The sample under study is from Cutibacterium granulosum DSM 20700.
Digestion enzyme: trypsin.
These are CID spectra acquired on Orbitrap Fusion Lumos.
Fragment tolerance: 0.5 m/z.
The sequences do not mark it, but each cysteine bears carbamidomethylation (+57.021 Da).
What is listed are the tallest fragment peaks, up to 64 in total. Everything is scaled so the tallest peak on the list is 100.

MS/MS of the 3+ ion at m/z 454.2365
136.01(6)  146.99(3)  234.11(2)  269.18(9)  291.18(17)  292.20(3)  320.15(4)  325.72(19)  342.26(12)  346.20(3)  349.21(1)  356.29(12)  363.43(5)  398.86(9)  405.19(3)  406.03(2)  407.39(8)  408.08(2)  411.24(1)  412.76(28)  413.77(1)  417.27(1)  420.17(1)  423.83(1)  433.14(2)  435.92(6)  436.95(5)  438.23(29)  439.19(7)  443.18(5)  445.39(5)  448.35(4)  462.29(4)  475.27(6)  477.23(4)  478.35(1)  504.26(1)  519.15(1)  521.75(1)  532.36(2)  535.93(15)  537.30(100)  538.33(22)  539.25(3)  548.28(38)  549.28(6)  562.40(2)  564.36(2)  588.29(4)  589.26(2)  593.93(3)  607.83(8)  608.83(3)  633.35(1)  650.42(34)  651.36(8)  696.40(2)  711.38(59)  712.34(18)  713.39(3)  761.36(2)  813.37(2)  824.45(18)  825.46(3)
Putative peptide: KAYGGAYIVM[Oxidation]GSK (99%)
PTMs: oxidation on M10 | Calculated mass: 1359.6857 Da | Precursor error: +1.5 ppm | Share of listed intensity explained: 78% | Observed mass: 1359.688 Da | Residues whose order the peaks leave open: K1-G5, S12-K13
Peak labels: Y immonium at 136.01; y5^2+ at 269.18; y3 at 291.18; y6^2+ at 325.72; b3-NH3 at 346.20; b7^2+ at 356.29; y7^2+ at 407.39; b8^2+ at 412.76; y4 at 438.23; y4 isotope at 439.19; b5 at 477.23; b5 isotope at 478.35; b10^2+ at 535.93; y5 at 537.30; y5 isotope at 538.33; b6 at 548.28; b6 isotope at 549.28; b11^2+ at 564.36; y6 at 650.42; y6 isotope at 651.36; b7 at 711.38; b7 isotope at 712.34; y7 at 813.37; b8 at 824.45; b8 isotope at 825.46